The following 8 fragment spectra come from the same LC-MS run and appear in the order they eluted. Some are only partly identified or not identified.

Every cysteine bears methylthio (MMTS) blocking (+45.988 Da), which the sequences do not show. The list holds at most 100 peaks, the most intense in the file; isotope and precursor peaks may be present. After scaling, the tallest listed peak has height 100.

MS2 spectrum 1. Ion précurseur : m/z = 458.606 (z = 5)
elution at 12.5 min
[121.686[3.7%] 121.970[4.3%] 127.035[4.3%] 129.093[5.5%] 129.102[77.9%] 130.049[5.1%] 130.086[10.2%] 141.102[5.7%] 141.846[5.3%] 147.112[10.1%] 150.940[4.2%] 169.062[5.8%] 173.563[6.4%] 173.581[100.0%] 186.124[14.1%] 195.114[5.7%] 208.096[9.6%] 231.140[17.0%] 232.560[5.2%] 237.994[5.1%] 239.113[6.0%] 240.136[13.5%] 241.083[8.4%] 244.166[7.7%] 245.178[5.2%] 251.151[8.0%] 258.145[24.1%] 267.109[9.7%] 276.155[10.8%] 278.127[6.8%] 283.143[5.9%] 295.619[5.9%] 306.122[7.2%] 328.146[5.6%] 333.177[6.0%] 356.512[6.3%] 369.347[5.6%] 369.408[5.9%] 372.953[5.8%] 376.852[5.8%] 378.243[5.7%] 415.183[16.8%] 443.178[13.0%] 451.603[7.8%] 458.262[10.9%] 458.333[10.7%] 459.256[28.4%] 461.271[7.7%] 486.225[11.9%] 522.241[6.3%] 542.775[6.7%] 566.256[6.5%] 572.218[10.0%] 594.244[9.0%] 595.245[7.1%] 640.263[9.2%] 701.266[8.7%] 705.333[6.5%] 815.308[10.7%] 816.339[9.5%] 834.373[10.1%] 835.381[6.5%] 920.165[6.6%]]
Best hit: EGHHEEGGKEDLHEEDGKEK
Confidence: fairly high, 90%
Lower-ranked matches: n/a
Protein: High mobility group nucleosome-binding domain-containing protein 5 (Hmgn5, Q9JL35); Organism: Mus musculus; Residues the ladder does not order: E1-E5, E6-L12, E15-D16, G17-K18
Matched peaks:
mz,ion
129.102,y1-H2O
130.086,y1-NH3
147.112,y1
169.062,b2-H2O
231.140,y4^2
258.145,y2-H2O
276.155,y2
295.619,b5^2
306.122,b3-H2O
443.178,b4-H2O
461.271,y4
486.225,y8^2
572.218,b5-H2O
594.244,b11-H2O^2
701.266,b6-H2O
705.333,y6
815.308,b8-H2O
834.373,y7
835.381,y7 13C

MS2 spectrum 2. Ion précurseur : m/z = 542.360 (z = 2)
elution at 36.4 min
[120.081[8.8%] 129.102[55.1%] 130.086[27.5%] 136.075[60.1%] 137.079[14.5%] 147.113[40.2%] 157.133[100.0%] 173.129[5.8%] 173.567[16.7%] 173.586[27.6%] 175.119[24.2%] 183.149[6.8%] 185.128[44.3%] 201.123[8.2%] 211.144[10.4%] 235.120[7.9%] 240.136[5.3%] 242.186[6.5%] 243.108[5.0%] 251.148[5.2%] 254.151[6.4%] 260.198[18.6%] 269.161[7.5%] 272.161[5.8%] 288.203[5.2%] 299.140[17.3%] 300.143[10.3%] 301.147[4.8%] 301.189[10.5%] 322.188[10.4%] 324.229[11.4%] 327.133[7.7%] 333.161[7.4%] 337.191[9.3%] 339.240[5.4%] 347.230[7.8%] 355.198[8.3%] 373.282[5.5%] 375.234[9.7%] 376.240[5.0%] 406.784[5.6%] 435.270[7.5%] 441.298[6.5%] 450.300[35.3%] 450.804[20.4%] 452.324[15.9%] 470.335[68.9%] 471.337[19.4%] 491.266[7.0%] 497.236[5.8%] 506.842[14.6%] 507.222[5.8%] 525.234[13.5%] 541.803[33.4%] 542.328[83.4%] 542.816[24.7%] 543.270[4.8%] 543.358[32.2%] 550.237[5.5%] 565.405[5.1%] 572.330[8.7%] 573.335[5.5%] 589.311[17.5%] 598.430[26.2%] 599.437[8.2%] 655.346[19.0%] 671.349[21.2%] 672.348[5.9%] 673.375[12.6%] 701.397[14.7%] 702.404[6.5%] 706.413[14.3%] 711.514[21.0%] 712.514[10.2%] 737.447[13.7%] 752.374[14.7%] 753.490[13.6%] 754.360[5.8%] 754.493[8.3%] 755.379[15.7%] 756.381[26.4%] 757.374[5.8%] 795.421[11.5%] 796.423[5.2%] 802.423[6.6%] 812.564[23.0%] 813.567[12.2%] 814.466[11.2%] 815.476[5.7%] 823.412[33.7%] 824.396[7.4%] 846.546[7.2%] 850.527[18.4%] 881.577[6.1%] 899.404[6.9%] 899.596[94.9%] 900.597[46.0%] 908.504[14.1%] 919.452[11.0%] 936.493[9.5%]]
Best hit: ALSTLKPLLK
Confidence: high, 99%
Lower-ranked matches: n/a
Protein: Pyridine nucleotide-disulfide oxidoreductase domain-containing protein 2 (Pyroxd2, Q3U4I7); Organism: Mus musculus; Residues the ladder does not order: none
Matched peaks:
mz,ion
129.102,y1-H2O
130.086,y1-NH3
147.113,y1
157.133,a2
185.128,b2
242.186,y2-H2O
254.151,b3-H2O
260.198,y2
272.161,b3
324.229,PLL internal
339.240,LKP internal
355.198,b4-H2O
373.282,y3
406.784,y7^2
441.298,y8-H2O^2
450.300,y8^2
450.804,y8^2 13C
452.324,y4-H2O
470.335,y4
471.337,y4 13C
506.842,y9^2
598.430,y5
599.437,y5 13C
711.514,y6
712.514,y6 13C
812.564,y7
813.567,y7 13C
881.577,y8-H2O
899.596,y8
900.597,y8 13C

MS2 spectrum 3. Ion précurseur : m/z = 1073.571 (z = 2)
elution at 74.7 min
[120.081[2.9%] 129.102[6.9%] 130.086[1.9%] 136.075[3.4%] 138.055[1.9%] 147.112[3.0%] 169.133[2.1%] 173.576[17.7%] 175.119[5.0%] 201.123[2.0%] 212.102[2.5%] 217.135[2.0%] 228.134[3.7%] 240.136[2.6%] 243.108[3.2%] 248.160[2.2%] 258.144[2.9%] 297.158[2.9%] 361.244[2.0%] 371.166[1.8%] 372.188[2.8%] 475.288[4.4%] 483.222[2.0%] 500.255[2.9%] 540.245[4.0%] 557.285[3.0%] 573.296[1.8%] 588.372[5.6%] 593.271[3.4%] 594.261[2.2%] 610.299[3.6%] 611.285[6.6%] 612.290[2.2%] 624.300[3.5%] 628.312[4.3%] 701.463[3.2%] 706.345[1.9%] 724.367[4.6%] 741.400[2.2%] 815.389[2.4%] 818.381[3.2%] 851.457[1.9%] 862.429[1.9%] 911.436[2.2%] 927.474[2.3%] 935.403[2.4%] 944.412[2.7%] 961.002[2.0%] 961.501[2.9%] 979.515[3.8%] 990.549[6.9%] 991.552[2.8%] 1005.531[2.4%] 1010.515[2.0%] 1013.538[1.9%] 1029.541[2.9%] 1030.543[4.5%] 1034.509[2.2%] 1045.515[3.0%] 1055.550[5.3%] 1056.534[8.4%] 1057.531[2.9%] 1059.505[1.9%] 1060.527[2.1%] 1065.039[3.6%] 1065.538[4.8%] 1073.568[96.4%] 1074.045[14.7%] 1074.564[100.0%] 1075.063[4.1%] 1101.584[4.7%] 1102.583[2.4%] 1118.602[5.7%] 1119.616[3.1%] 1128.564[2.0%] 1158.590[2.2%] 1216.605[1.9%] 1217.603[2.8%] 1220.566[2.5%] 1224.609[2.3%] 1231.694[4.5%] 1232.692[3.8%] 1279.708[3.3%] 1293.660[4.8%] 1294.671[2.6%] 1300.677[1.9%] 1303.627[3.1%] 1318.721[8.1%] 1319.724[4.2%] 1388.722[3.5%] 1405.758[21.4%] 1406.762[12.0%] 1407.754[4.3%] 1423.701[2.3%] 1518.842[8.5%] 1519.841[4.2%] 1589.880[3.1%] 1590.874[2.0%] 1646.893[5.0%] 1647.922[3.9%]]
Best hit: SGLNQGAISSLQSSDILNLTK
Confidence: high, 99%
Lower-ranked matches: n/a
Protein: E3 ubiquitin-protein ligase HECTD1 (Hectd1, Q69ZR2); Organism: Mus musculus; Residues the ladder does not order: S1-L3, S13-D15
Matched peaks:
mz,ion
129.102,y1-H2O
130.086,y1-NH3
147.112,y1
201.123,IS internal
228.134,LN internal
240.136,b3-H2O
243.108,NQ internal
248.160,y2
258.144,b3
361.244,y3
371.166,NQGA internal
372.188,b4
475.288,y4
483.222,b5-NH3
500.255,b5
540.245,b6-NH3
588.372,y5
610.299,b7-H2O
611.285,b7-NH3
612.290,b7-NH3 13C
628.312,b7
701.463,y6
724.367,b8-NH3
741.400,b8
990.549,y9
991.552,y9 13C
1010.515,b11-H2O
1065.039,p-NH3^2
1065.538,p-NH3^2 13C
1073.568,p^2
1101.584,y10-NH3
1102.583,y10-NH3 13C
1118.602,y10
1231.694,y11
1232.692,y11 13C
1318.721,y12
1319.724,y12 13C
1388.722,y13-NH3
1405.758,y13
1406.762,y13 13C
1407.754,y13 13C2
1518.842,y14
1519.841,y14 13C
1589.880,y15
1590.874,y15 13C
1646.893,y16

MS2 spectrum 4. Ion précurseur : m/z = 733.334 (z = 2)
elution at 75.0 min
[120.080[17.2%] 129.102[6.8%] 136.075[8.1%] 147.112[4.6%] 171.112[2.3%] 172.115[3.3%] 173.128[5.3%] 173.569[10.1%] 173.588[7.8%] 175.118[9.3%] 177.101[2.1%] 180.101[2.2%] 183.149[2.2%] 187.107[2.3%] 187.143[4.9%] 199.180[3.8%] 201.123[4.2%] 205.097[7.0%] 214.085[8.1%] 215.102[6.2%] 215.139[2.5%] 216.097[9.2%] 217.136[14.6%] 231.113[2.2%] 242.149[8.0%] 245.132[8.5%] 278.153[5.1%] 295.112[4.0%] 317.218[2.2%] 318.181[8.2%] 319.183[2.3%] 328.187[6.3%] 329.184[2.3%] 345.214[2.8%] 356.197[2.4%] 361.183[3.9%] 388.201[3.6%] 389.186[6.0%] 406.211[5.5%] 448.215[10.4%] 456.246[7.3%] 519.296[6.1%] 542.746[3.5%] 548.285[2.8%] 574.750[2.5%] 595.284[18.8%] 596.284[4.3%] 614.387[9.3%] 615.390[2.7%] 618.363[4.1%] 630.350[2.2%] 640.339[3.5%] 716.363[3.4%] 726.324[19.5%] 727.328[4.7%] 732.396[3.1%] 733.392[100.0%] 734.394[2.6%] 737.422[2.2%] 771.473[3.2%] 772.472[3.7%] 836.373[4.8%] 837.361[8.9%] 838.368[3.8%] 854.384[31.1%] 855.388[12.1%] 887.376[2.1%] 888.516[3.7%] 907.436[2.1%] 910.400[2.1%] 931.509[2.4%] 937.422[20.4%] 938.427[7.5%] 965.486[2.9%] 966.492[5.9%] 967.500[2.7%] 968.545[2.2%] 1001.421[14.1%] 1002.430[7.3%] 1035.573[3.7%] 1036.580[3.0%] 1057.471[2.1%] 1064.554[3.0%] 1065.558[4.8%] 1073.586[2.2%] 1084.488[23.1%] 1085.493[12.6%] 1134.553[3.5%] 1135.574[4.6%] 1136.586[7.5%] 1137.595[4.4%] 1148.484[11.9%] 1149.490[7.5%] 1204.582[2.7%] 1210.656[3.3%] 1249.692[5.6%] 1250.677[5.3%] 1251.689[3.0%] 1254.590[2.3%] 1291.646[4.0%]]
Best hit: FGIFM(ox)QMFSGER
Confidence: high, 99%
Lower-ranked matches: n/a
Protein: Lacrein (Gm1553, Q66VB7); Organism: Mus musculus; Residues the ladder does not order: F1-G2, G10-E11
Matched peaks:
mz,ion
120.080,imm(F)
175.118,y1
177.101,a2
205.097,b2
318.181,b3
319.183,b3 13C
361.183,y3
448.215,y4
542.746,y9-CH4SO^2
548.285,b5-CH4SO
574.750,y9^2
595.284,y5
596.284,y5 13C
726.324,y6
727.328,y6 13C
836.373,y7-H2O
837.361,y7-NH3
838.368,y7-NH3 13C
854.384,y7
855.388,y7 13C
937.422,y8-CH4SO
938.427,y8-CH4SO 13C
1001.421,y8
1002.430,y8 13C
1084.488,y9-CH4SO
1085.493,y9-CH4SO 13C
1148.484,y9
1149.490,y9 13C
1254.590,y11-CH4SO

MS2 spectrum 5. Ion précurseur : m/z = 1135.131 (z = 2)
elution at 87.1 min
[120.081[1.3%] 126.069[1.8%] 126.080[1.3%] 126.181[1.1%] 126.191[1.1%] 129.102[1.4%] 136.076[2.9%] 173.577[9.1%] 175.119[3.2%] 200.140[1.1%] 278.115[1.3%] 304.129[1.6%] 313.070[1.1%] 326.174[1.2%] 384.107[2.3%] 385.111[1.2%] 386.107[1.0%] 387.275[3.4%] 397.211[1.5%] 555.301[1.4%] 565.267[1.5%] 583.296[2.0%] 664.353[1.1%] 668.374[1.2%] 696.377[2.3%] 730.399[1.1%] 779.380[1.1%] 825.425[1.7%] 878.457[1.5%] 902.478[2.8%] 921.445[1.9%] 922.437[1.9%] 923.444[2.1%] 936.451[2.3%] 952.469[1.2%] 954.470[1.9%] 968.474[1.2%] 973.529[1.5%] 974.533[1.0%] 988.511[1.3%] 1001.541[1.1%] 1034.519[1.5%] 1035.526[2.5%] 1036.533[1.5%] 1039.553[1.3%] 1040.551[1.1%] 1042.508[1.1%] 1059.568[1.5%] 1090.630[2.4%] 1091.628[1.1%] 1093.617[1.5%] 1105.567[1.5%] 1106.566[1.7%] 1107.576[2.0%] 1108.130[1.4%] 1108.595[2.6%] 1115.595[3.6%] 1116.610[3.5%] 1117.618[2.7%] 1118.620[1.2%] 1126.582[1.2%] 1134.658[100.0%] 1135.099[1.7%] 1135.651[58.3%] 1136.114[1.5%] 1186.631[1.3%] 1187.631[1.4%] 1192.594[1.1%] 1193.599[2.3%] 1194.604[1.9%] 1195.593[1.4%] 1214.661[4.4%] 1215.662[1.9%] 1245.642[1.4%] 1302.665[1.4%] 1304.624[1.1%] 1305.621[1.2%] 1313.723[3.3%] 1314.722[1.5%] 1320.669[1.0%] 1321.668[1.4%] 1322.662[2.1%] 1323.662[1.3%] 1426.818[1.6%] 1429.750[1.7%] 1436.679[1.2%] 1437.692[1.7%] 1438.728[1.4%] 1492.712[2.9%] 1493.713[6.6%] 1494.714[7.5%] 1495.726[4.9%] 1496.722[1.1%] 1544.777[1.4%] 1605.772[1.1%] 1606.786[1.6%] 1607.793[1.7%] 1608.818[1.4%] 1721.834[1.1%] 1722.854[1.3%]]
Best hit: ILGPLADYLVVNVSSPNTAGLR
Confidence: fairly high, 90%
Lower-ranked matches: n/a
Protein: Dihydroorotate dehydrogenase (quinone), mitochondrial (Dhodh, O35435); Organism: Mus musculus; Residues the ladder does not order: I1-Y8, S14-L21
Matched peaks:
mz,ion
136.076,imm(Y)
175.119,y1
902.478,y9
1001.541,y10
1115.595,y11
1214.661,y12
1215.662,y12 13C
1313.723,y13
1314.722,y13 13C
1426.818,y14

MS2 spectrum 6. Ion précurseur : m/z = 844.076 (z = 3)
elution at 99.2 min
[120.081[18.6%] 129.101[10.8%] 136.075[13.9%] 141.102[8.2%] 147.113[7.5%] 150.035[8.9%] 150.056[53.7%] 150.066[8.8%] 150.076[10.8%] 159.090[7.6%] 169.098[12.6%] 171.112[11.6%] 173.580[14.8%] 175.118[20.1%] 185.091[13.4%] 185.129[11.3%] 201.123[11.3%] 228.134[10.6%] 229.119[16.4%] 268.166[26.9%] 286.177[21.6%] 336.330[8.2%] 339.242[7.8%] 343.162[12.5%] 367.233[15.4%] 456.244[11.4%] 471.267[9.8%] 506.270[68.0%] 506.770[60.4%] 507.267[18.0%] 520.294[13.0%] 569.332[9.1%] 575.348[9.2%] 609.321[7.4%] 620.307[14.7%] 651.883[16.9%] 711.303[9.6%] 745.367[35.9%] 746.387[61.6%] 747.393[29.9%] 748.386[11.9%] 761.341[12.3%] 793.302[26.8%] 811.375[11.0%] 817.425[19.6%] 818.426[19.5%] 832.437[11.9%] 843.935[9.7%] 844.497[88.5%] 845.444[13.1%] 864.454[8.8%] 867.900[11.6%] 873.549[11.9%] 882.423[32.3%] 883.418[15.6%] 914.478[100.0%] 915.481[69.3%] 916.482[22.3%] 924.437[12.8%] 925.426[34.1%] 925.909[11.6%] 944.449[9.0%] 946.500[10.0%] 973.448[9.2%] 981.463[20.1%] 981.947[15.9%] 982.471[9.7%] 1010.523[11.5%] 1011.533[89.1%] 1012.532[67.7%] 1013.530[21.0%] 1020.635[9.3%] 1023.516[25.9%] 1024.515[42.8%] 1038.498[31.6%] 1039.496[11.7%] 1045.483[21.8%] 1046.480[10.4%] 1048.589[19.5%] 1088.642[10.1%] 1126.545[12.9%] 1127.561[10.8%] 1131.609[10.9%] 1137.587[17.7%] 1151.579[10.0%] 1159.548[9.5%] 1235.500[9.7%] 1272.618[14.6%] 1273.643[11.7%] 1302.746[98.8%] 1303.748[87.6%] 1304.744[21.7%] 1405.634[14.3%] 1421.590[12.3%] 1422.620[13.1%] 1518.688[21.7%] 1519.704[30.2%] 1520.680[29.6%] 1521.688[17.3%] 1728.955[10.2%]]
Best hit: LDINLLDNVVNCLYHGEGAQQR
Confidence: fairly high, 90%
Lower-ranked matches: n/a
Protein: Exportin-1 (Xpo1, Q6P5F9); Organism: Mus musculus; Residues the ladder does not order: L1-D2, I3-N4, L6-V9, N11-L13, G16-Q21
Matched peaks:
mz,ion
136.075,imm(Y)
175.118,y1
201.123,a2
229.119,b2
456.244,b4
569.332,b5
711.303,y12^2
745.367,y7
882.423,y8
883.418,y8 13C
981.463,y17^2
1045.483,y9
1046.480,y9 13C
1151.579,y20^2
1421.590,y12
1520.680,y13
1521.688,y13 13C
Likely co-fragmented peptide: LGIDDLVHFDFMDPPAPETLMR, 3+, precursor 843.74. Ions: b2 171.112, y4 520.294, y6 746.387, y7 817.425, y8 914.478, y9 1011.533, y13 1519.704

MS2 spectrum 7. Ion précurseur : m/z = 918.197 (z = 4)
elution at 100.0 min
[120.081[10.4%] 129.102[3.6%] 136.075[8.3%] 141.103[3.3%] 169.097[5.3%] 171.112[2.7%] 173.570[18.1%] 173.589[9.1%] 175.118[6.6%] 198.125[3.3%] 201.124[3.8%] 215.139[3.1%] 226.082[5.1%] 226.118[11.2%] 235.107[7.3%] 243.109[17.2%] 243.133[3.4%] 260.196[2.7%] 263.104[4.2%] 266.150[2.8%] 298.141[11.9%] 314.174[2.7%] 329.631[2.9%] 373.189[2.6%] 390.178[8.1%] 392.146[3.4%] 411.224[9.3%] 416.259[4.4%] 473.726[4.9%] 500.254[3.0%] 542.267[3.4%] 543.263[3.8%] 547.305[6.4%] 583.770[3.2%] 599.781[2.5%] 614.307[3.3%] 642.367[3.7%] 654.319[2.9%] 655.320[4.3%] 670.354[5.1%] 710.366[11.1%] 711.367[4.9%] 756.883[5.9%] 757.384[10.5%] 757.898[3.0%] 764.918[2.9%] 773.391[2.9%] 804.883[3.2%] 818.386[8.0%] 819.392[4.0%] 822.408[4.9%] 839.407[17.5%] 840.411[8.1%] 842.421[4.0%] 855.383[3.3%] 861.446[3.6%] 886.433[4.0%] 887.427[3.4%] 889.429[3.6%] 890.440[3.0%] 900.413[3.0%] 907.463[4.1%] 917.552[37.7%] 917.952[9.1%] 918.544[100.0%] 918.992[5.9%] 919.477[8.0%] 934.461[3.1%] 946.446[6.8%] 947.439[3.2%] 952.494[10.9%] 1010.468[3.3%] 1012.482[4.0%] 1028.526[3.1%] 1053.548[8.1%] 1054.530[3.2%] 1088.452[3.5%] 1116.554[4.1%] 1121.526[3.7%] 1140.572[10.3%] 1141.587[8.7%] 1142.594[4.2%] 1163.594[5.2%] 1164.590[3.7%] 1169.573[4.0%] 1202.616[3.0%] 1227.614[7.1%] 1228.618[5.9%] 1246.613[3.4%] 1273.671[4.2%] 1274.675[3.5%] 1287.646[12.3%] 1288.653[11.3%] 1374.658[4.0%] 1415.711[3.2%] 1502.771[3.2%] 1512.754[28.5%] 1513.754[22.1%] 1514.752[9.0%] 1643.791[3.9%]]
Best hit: NQFPPAYAGISEVNQPAELMPQFSTIEYMIQR
Confidence: high, 99%
Lower-ranked matches: n/a
Protein: Protein transport protein Sec23B (Sec23b, Q9D662); Organism: Mus musculus; Residues the ladder does not order: N1-Q2, P4-A6, I10-V13, N14-L19, I30-Q31
Matched peaks:
mz,ion
120.081,imm(F)
136.075,imm(Y)
141.103,PA-CO internal
169.097,PA internal
171.112,GI internal
175.118,y1
198.125,QP-CO internal
201.124,IS internal
215.139,TI internal
226.082,b2-NH3
226.118,QP internal
235.107,AY internal
243.109,b2
243.133,EL internal
266.150,PPA internal
298.141,PAE internal
314.174,AEL internal
373.189,QFP internal
390.178,b3
411.224,PAEL internal
416.259,y3
500.254,PPAYA internal
542.267,PAELM internal
547.305,y4
655.320,b6
710.366,y5
711.367,y5 13C
756.883,y12^2
757.384,y12^2 13C
818.386,b7
819.392,b7 13C
822.408,y13^2
839.407,y6
840.411,y6 13C
889.429,b8
934.461,y15-H2O^2
946.446,b9
952.494,y7
1053.548,y8
1140.572,y9
1287.646,y10
1288.653,y10 13C
1374.658,b13
1415.711,y11
1512.754,y12
1513.754,y12 13C
1514.752,y12 13C2
1643.791,y13

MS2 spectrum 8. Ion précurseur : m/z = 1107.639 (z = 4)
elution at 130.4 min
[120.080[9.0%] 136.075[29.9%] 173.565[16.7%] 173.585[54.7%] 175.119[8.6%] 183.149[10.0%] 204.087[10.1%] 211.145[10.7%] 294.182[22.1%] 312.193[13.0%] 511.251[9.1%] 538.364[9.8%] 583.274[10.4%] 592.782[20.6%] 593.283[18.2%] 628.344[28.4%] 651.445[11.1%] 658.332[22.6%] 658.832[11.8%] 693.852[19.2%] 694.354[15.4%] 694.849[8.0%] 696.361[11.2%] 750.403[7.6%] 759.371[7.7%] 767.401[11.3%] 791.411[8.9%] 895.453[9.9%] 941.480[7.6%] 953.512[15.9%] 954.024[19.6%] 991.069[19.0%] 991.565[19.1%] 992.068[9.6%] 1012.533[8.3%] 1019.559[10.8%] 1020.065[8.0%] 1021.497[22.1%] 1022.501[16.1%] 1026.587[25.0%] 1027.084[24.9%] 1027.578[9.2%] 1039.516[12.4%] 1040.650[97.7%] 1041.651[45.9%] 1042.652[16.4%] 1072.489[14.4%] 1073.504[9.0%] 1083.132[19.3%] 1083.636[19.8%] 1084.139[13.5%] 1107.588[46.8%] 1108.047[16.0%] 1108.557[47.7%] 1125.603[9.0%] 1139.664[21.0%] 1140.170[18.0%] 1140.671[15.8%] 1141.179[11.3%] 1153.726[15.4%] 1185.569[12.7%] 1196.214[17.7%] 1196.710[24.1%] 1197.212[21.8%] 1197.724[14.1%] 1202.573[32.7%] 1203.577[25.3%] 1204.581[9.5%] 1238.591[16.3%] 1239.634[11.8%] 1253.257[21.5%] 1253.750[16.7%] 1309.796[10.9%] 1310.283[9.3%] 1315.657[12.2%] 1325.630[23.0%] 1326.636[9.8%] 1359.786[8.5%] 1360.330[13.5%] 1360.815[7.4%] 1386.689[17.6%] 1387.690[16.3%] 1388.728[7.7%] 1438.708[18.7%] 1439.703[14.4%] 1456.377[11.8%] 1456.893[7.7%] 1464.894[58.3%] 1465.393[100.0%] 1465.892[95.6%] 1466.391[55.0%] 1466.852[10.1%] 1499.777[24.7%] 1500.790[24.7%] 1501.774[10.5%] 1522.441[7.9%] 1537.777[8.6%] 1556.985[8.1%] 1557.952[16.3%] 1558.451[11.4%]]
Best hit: LPEQDIAQGSYIALPLTLLLLLAGYNHDKLIPLLLQLTSR
Confidence: medium, 80%
Lower-ranked matches: PLEQDIAQGSYIALPLTLLLLLAGYNHDKLIPLLLQLTSR (very low, 15%)
Matched peaks under the best match:
mz,ion
136.075,imm(Y)
175.119,y1
183.149,a2
211.145,b2
312.193,a3
538.364,PLTLL internal
583.274,b5
651.445,PLTLLL internal
696.361,b6
767.401,b7
895.453,b8
991.069,y17^2
991.565,y17^2 13C
992.068,y17^2 13C2
1021.497,b10-H2O
1022.501,b10-H2O 13C
1026.587,y18^2
1027.084,y18^2 13C
1027.578,y18^2 13C2
1039.516,b10
1040.650,y9
1041.651,y9 13C
1042.652,y9 13C2
1083.132,y19^2
1083.636,y19^2 13C
1084.139,y19^2 13C2
1139.664,y20^2
1140.170,y20^2 13C
1140.671,y20^2 13C2
1141.179,y20^2 13C3
1153.726,y10
1196.214,y21^2
1196.710,y21^2 13C
1197.212,y21^2 13C2
1202.573,b11
1203.577,b11 13C
1204.581,b11 13C2
1315.657,b12
1386.689,b13
1387.690,b13 13C
1456.377,y26-NH3^2
1464.894,y26^2
1465.393,y26^2 13C
1465.892,y26^2 13C2
1466.391,y26^2 13C3
1499.777,b14
1500.790,b14 13C

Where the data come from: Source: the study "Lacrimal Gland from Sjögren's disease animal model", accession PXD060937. The sample was sourced from Mus musculus. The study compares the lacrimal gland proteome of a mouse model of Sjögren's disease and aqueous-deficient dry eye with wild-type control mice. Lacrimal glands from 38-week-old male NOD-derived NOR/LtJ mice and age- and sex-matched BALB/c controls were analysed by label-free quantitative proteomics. Sample conditions: material: lacrimal gland; strain: BALB/c; health: healthy control; time: 38 weeks of age; extract: urea lysate, S-Trap tryptic digest. Proteolysis was carried out with trypsin. The peptide ions were fragmented by HCD; the mass spectrometer was Orbitrap Fusion ETD.